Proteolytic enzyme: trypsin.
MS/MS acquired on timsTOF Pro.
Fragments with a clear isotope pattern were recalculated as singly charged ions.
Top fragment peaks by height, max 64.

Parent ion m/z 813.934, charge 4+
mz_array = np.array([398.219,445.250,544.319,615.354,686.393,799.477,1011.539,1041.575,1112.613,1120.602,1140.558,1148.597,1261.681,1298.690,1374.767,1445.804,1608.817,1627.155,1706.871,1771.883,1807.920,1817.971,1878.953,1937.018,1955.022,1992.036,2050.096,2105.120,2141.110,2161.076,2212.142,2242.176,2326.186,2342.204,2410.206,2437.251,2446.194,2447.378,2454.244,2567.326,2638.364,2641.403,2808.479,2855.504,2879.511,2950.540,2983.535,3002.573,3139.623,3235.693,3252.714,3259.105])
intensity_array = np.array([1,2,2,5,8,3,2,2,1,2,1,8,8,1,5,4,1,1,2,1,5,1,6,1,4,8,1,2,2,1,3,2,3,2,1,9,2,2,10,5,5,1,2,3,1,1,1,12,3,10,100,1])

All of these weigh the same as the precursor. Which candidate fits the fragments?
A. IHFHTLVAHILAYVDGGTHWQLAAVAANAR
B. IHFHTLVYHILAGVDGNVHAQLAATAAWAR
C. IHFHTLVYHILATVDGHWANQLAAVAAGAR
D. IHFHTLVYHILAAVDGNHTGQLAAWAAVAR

Answer: C
b and y ions matched in the spectrum: 4 for A, 14 for B, 34 for C and 14 for D.

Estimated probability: 0.99
Explained peaks: y5 445.250; y6 +V 544.319; y7 +A 615.354; y8 +A 686.393; y9 +L 799.477; y11 +NQ 1041.575; y12 +A 1112.613; y13 +W 1298.690; y17 1706.871; y18 +T 1807.920; y19 +A 1878.953; y20 +L 1992.036; y21 +I 2105.120; y22 +H 2242.176; y27 2855.504; y28 +F 3002.573; y29 +H 3139.623; b3 +IHF 398.219; b8 1011.539; b9 +H 1148.597; b10 +I 1261.681; b11 +L 1374.767; b12 +A 1445.804; b16 1817.971; b17 +H 1955.022; b18 +W 2141.110; b19 +A 2212.142; b20 +N 2326.186; b21 +Q 2454.244; b22 +L 2567.326; b23 +A 2638.364; b25 +AV 2808.479; b26 +A 2879.511; b27 +A 2950.540; b17-18 1937.018; a9 1120.602; precursor 3252.714